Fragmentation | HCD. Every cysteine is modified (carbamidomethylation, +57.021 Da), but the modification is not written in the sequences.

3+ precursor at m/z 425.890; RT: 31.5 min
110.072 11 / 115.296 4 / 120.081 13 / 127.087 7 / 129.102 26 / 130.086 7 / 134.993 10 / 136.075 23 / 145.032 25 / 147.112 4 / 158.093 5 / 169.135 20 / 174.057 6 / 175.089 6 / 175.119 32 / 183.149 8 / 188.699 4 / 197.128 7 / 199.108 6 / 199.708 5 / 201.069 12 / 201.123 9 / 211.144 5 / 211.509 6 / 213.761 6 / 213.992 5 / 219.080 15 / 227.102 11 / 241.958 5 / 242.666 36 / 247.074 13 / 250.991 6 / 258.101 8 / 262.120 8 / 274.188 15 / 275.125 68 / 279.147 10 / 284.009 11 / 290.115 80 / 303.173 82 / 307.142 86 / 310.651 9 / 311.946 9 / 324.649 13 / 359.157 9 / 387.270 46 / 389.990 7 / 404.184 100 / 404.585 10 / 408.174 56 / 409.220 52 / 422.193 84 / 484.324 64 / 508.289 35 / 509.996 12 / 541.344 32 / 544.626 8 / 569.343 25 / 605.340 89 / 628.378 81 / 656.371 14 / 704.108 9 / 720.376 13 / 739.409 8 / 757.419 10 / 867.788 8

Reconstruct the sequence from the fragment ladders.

With a charge of 3+, the precursor at m/z 425.890 amounts to 1274.648 Da as a neutral molecule.

For the y series, read from the C-terminus and start from water plus a proton (19.018):
y1 175.119: +156.101 = R
y2 274.188: +99.069 = V
y3 387.270: +113.082 = L/I
y4 484.324: +97.054 = P
y5 541.344: +57.020 = G
y6 628.378: +87.034 = S
y7 757.419: +129.041 = E
Taking the last y ion from MH+ leaves 518.24 = an unresolved gap

b ladder from the N-terminus, baseline proton = 1.007:
b2 275.125: +274.118 = a gap consistent with H + H
b3 422.193: +147.068 = F

From b 422.193, y 757.419 and the neutral mass: 97.05 = P

From these steps alone: (274.118 Da)FPESGPLVR. Each L may be isoleucine.

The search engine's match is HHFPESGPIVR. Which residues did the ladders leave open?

The gap of 274.118 is HH, calculated 274.118.
The whole peptide comes to 1274.652 Da, against 1274.648 measured.

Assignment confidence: confident, 99%
Annotation: immonium H (110.072) | immonium F (120.081) | y1-NH3 (158.093) | y1 (175.119) | internal PI-CO (183.149) | internal PE-CO (199.108) | internal PI (211.144) | internal PE (227.102) | y4^2 (242.666) | y2 (274.188) | b2 (275.125) | b5^2 (324.649) | b6-H2O^2 (359.157) | y3 (387.270) | b3-H2O (404.184) | b3 (422.193) | y4 (484.324) | y5 (541.344) | y6 (628.378) | y7-H2O (739.409) | y7 (757.419)